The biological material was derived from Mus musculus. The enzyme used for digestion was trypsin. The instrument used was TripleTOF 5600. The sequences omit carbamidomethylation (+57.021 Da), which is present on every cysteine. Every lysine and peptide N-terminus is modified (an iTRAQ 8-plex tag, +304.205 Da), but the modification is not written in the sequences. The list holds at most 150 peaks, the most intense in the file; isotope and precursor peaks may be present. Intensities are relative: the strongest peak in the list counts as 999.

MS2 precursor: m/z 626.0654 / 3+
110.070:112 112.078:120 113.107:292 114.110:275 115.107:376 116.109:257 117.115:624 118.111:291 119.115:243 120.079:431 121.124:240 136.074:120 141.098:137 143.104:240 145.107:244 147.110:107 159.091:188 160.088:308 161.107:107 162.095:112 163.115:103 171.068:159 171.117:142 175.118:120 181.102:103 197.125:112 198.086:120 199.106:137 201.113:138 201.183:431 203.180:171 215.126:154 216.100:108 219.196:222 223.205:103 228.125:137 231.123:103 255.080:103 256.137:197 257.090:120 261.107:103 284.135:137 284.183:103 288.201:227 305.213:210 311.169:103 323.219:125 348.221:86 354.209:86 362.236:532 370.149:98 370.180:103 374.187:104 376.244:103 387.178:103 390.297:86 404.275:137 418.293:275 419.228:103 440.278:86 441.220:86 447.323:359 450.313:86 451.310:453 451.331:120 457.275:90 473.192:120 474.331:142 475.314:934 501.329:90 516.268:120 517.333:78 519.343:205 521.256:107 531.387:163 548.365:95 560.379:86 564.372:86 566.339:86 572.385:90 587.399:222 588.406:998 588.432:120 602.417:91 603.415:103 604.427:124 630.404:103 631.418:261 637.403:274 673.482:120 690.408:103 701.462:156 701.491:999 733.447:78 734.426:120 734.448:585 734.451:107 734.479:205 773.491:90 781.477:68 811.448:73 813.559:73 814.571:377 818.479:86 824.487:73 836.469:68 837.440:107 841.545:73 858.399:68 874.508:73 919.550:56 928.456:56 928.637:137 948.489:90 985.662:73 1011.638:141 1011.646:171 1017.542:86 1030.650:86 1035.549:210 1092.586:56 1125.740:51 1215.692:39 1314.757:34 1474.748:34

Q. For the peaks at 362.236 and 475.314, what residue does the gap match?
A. That is a gap of 113.078, so it matches leucine or isoleucine (L/I) (residue mass 113.084).

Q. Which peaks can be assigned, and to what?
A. y1 +K (451.310) | y2 +W (637.403) | y3 +P (734.451) | b1 +G (362.236) | b2 +L (475.314) | b3 +L (588.406) | b4 +I (701.491) | b5 +I (814.571) | b7-18 (1011.646) | b8-17 (1125.740) | a2 (447.323) | imm. W (159.091) | whole tag (305.213) | reporter ion (113.107) | reporter ion (114.110) | reporter ion (115.107) | reporter ion (116.109) | reporter ion (117.115) | reporter ion (118.111) | reporter ion (119.115)

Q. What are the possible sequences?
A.
- GLLIINTLPWK | secure, 99%

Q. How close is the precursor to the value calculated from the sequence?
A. The computed m/z is 626.0675; the error is therefore -3.4 ppm.

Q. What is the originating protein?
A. Alpha-mannosidase 2C1 (Man2c1, Q91W89), residues 622 to 632.

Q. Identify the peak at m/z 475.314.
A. The ion b2 accounts for m/z 475.314: the first 2 residues (GL), charge 1+.

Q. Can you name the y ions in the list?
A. y1, y2 and y3.